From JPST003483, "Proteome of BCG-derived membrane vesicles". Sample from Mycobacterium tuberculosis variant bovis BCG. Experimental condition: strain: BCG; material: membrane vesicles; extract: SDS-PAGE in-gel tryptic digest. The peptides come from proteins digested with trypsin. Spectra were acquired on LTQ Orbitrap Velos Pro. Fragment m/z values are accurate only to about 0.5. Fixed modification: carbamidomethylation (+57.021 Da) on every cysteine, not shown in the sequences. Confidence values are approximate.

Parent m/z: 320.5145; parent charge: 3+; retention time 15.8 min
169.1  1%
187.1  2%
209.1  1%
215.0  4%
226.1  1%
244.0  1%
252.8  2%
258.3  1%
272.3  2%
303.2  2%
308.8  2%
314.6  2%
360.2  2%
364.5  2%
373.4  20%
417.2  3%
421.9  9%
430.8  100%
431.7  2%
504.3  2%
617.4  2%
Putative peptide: VDKLSGGQR
Probability: 99%
Chemical formula: C39H70N14O14 | Matched intensity: 86% | Cleavages seen: 5 of 8 | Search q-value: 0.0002 | From protein: ABC transporter ATP-binding/permease protein Rv1747 (Rv1747, O65934) | Location: 451-459 | Taxon: Mycobacterium tuberculosis | Measured neutral mass: 958.522 Da
Annotation: 215.0 b2, 373.4 y7 2+, 417.2 y4, 421.9 y8-H2O 2+, 430.8 y8 2+, 504.3 y5, 617.4 y6